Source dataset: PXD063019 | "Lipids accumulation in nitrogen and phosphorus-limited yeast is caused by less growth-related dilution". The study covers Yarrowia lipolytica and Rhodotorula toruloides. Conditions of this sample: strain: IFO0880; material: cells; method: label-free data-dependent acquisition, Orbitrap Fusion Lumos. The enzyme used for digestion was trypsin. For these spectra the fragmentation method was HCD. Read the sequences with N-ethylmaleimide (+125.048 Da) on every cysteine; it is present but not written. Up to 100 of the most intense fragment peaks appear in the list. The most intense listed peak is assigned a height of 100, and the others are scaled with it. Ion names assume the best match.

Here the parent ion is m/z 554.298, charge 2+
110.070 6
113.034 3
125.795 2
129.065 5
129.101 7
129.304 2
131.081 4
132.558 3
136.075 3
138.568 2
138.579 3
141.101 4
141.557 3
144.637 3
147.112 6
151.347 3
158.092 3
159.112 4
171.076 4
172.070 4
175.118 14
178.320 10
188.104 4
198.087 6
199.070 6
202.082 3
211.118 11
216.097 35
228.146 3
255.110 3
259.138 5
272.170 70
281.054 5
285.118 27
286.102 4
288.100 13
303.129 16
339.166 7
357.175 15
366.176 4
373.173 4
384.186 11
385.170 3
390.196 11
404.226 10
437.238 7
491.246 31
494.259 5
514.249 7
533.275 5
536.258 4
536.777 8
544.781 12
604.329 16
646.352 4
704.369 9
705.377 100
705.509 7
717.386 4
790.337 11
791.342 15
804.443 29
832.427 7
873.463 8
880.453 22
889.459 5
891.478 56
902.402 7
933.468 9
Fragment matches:
m/z 175.118: y1
m/z 404.226: y4
m/z 533.275: y5
m/z 646.352: y6
m/z 717.386: y7
m/z 880.453: y8
m/z 228.146: b2
m/z 704.369: b6
m/z 832.427: b8
m/z 933.468: b9
m/z 158.092: y1-NH3
m/z 259.138: y2-NH3
m/z 211.118: b2-NH3
m/z 136.075: imm(Y)
Peptide: ARYAIEGATR - 90%
Mods: none
Share of listed intensity explained: 14%
Bonds covered: 7 of 9
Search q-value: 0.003
Observed mass: 1106.581 Da
Order not fixed by the main ion series: A1-R2, G7-A8
Likely also present: TNSVTITNEK/2 at m/z 553.79, with y1 147.112, b2 216.097, b3 303.129, y3 390.196, y4 491.246, y5 604.329, y6 705.377, y7 804.443, y8 891.478